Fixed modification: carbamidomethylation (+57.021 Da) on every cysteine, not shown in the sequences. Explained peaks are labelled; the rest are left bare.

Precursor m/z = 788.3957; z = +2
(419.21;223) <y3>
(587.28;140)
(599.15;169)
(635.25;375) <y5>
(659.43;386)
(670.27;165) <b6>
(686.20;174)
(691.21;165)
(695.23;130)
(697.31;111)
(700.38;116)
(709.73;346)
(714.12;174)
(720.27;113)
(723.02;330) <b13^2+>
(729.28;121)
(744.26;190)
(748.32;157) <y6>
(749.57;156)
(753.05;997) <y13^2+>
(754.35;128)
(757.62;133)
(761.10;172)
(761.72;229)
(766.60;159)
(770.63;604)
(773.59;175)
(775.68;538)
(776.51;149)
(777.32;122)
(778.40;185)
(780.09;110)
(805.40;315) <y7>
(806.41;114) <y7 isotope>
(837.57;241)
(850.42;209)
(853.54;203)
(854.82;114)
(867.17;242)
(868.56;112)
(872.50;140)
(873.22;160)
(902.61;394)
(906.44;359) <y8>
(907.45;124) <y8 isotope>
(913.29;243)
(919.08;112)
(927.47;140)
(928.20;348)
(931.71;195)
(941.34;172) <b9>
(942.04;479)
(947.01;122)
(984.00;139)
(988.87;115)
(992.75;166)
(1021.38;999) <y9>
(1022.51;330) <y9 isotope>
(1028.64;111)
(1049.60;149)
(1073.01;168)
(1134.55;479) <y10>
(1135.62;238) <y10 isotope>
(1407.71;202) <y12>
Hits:
  APSWIDTGLSEMRL [near certain]
Bond coverage: 10 of 13 | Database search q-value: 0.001 | Source protein: Alpha-crystallin B chain (Cryab, P23927) | Taxon: Mus musculus | Observed mass: 1574.777 Da | Order taken from the database: S3-W4, S10-E11, M12-R13

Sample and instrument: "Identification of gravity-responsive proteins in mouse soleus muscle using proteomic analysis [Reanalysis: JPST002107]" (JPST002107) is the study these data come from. Taxonomy: Mus musculus. Sample conditions: strain: C57BL/6J; material: soleus muscle; treatment: hypergravity. The proteins underwent trypsin digestion. Instrument of acquisition: LTQ Orbitrap Elite. Fragments were measured at unit resolution, so match them within 0.5 m/z.